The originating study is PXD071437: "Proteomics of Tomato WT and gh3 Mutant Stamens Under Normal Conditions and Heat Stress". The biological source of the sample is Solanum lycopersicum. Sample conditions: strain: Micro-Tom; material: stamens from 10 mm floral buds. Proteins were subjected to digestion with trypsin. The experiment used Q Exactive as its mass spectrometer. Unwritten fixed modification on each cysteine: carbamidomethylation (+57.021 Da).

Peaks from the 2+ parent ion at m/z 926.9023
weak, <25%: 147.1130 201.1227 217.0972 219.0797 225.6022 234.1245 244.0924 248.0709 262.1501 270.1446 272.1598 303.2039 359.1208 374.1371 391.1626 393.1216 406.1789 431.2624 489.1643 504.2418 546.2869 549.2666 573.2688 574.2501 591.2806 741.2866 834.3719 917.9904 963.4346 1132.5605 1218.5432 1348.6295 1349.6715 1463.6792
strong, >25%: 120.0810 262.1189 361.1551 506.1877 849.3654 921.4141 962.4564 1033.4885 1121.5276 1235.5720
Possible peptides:
#1 DMSSNDAVALGNEATDSR 90%
Mods: none
Explained intensity: 22%
Bond coverage: 6 of 17
Source protein: Uncharacterized protein (LOC101267704, A0A3Q7GD67)
Protein positions: 637-654
Peak assignments:
| m/z | ion |
|---|---|
| 219.08 | a(2) |
| 262.15 | y(2) |
| 549.27 | y(5) |
| 849.37 | y(8) |
| 962.46 | y(9) |
| 1033.49 | y(10) |
| 1132.56 | y(11) |